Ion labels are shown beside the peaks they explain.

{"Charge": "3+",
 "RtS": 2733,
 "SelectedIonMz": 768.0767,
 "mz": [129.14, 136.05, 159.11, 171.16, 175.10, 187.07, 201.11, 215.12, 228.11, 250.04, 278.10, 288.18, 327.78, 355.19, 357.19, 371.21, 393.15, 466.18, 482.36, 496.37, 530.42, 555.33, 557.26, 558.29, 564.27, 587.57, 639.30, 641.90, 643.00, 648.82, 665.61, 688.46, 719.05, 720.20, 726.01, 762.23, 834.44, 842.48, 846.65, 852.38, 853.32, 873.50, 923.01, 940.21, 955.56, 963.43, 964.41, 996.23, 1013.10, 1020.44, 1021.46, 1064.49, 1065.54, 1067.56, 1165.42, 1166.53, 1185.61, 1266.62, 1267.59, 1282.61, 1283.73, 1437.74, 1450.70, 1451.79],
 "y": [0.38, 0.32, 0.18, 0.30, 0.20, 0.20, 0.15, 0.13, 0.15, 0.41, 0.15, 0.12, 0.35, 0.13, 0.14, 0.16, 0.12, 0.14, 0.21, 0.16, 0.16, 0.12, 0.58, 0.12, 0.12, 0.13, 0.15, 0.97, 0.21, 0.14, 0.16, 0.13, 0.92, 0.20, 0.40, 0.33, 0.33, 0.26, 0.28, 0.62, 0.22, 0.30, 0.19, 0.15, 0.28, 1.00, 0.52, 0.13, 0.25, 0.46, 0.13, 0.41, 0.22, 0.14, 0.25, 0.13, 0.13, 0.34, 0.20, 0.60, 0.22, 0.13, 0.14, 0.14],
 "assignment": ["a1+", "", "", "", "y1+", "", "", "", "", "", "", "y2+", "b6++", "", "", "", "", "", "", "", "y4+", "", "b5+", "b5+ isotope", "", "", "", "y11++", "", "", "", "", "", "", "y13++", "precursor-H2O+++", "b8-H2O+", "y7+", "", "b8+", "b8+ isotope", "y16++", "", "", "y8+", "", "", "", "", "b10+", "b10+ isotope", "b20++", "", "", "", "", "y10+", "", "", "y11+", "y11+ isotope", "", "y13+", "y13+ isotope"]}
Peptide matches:
1. REEAAPPTPAPDDLAQLKNLR: 0.99
Mods: none; Calculated monoisotopic mass: 2301.2077 Da; Precursor error: +0.2 ppm; Explained intensity: 46%; Bond coverage: 10 of 20; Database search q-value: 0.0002; Protein match: Protein LYRIC (Mtdh, Q80WJ7); Organism: Mus musculus

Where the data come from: Species sampled: Mus musculus. Experimental condition: strain: Swiss; material: brain synaptic membrane fraction; time: postnatal day 15; extract: co-immunoprecipitation, on-bead tryptic digest. Protein digestion was performed with trypsin. Which instrument and fragmentation? Orbitrap Fusion and HCD. The fragment scans are low resolution (about ±0.5 m/z).